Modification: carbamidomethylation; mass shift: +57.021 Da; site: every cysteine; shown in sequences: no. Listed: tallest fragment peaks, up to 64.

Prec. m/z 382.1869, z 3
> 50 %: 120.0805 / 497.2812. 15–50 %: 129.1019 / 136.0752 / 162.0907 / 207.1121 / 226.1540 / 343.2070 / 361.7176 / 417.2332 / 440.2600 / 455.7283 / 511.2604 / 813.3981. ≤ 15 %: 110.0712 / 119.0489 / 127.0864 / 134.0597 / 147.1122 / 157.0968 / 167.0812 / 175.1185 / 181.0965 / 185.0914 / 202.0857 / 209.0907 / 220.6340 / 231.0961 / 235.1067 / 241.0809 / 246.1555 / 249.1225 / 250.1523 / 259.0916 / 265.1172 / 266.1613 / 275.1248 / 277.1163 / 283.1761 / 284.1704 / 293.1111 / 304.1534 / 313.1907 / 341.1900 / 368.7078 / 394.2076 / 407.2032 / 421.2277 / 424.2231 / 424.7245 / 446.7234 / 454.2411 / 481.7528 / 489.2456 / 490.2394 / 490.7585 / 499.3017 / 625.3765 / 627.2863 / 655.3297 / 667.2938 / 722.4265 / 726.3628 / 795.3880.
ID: FSPSASFHHK
Confidence: 99%
Next best: nothing close
Chemical formula: C53H73N15O14 | Explained intensity: 38% | Protein match: Protein chibby homolog 2 (CBY2, Q8NA61) | Location: 147-156 | Precursor neutral mass: 1143.539 Da
Annotated peaks:
147.1122 y1
284.1704 y2
421.2277 y3
655.3297 y5
726.3628 y6
813.3981 y7
407.2032 y7++
455.7283 y8++
304.1534 y8+++
235.1067 b2
129.1019 y1-H2O
266.1613 y2-H2O
795.3880 y7-H2O
446.7234 y8-H2O++
207.1121 a2
627.2863 int(PSASFH)
110.0712 immonium H
120.0805 immonium F

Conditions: The sample derives from Homo sapiens. For these spectra the fragmentation method was HCD.